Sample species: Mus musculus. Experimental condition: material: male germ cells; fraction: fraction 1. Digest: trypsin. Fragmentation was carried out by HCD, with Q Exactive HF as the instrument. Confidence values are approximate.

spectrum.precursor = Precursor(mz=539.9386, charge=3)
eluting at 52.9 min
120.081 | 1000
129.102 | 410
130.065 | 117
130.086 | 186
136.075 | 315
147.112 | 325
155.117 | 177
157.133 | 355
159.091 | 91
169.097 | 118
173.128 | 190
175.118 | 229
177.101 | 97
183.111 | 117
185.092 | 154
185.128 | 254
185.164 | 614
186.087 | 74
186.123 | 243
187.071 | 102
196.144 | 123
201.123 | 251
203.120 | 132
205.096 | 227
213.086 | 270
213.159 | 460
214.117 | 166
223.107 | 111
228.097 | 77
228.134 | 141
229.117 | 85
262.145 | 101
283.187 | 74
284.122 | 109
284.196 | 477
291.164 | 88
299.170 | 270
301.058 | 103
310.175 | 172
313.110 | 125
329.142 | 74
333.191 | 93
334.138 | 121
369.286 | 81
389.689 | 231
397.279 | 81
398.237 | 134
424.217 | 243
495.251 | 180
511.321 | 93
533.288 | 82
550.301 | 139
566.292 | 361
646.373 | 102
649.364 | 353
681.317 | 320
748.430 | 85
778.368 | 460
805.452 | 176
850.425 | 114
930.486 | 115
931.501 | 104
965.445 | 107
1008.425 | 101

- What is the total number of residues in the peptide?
  Residue count: 15.

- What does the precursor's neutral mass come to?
  The neutral mass is 1616.794 Da, from (m/z − 1.00728) × 3.

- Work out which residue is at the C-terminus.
  It is lysine (K).

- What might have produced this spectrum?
  VIAINVDDPDAANYK (99%)

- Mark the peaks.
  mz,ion
129.10,y1-H2O
130.09,y1-NH3
136.08,immonium Y
147.11,y1
185.16,a2
213.16,b2
284.12,PDA internal
284.20,b3
299.17,AIN internal
310.18,y2
329.14,NVD internal
369.29,a4
389.69,y7^2+
397.28,b4
398.24,AINV internal
424.22,y3
495.25,y4
511.32,b5
566.29,y5
681.32,y6
778.37,y7
1008.43,y9
Further peaks fit a co-eluting peptide: FGEVLEISGK (2+, m/z 539.79): b2 205.10, y3 291.16, b3 334.14, y5 533.29, y6 646.37, y9 931.50